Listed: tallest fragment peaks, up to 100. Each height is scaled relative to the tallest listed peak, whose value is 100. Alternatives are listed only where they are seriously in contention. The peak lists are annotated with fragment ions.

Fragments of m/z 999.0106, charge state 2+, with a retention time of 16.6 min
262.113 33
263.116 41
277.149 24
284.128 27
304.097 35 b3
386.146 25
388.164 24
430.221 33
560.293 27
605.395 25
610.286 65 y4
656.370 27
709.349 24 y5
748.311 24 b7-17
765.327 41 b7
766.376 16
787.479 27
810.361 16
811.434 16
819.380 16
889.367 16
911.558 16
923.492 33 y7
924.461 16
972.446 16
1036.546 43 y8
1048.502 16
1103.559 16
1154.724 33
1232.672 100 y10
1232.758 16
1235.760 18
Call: DMGSFNIPVIITVYQD[Carbamidomethyl]K
Chance of being right: 0.35

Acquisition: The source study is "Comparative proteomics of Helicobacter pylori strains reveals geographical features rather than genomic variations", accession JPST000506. Conditions of this sample: organism: Helicobacter pylori. Peptides were generated by digestion with trypsin.